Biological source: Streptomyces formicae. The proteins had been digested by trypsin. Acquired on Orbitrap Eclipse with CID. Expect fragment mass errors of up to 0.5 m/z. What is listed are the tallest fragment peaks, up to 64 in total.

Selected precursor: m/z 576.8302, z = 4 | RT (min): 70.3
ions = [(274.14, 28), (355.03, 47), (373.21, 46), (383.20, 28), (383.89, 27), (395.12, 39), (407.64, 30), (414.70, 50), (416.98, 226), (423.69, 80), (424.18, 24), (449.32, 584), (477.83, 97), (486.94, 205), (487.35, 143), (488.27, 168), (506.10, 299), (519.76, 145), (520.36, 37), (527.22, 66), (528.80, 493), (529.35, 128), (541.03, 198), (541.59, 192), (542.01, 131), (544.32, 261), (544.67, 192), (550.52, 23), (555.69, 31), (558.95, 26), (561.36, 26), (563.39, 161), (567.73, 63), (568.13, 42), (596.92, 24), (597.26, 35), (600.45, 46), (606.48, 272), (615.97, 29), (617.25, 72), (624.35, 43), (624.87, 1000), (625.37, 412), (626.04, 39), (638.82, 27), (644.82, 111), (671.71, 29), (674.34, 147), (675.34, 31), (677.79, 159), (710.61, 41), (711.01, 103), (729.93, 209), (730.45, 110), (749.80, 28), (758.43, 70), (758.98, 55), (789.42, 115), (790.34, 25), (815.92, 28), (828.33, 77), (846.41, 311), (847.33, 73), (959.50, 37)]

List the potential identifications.
[+304.2071]-RPLHIVEVPLGDGEDVVR
Confidence: very strong

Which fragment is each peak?
- 624.87: b8²⁺
- 449.32: b9³⁺
- 528.80: y10²⁺
- 846.41: y8
- 506.10: b11³⁺
- 606.48: b14³⁺
- 729.93: b10²⁺
- 544.67: b12³⁺
- 488.27: y4
- 563.39: b13³⁺
- 677.79: b16³⁺
- 674.34: y6
- 519.76: y10-H2O²⁺
- 487.35: b10³⁺
- 789.42: y7
- 644.82: b15³⁺
- 711.01: b17³⁺
- 423.69: y8²⁺
- 847.33: y8 13C
- 617.25: y5
- 758.43: b11²⁺
- 373.21: y3
- 959.50: y9
- 675.34: y6 13C
- 274.14: y2
- 790.34: y7 13C

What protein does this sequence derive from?
Trypsin-co-occurring domain-containing protein (KY5_6429, A0A291QIT7), residues 7 to 24.

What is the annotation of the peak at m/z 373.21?
Peak m/z 373.21 -> y3: the last 3 residues (VVR), charge 1+.

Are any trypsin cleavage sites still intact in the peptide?
No.